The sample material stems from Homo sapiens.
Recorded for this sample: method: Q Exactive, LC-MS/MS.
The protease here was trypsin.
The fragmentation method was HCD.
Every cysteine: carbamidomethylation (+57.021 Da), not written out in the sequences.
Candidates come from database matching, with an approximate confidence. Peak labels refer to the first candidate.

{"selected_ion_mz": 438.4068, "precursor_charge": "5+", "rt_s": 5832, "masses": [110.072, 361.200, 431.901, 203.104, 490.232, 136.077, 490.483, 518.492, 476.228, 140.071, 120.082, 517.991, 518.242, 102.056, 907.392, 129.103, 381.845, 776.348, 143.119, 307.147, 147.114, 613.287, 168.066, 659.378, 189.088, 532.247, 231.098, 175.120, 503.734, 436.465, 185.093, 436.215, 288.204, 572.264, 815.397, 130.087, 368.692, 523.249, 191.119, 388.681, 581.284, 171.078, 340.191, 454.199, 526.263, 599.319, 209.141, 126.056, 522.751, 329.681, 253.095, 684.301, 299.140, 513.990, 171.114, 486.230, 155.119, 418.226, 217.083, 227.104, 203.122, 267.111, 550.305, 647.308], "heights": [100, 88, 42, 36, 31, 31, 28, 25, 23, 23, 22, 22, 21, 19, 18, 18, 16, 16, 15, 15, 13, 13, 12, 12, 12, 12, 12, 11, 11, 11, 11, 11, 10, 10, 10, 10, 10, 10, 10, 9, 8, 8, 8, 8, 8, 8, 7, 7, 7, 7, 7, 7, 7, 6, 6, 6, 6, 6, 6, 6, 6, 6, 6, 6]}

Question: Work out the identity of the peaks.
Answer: imm(E) at 102.056, imm(H) at 110.072, imm(Y) at 136.077, y1 at 175.120, int ES-CO at 189.088, a2 at 203.104, int ES at 217.083, b2 at 231.098, int HD at 253.095, int EH at 267.111, y4++ at 307.147, y2 at 361.200, y8+++ at 381.845, y5++ at 388.681, y6++ at 454.199, y3 at 476.228, int EARE at 486.230, y7++ at 503.734, b9++ at 523.249, y8++ at 572.264, y13+++ at 581.284, y4 at 613.287, y5 at 776.348, y6 at 907.392

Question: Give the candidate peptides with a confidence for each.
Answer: TESEAREIEHVMYHDWR - very strong

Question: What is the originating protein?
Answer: Small ribosomal subunit protein mS34 (MRPS34, P82930), residues 124 to 140.

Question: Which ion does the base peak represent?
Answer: The signal at m/z 110.072 is annotated imm(H): the immonium ion of histidine.

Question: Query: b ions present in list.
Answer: b2 and b9.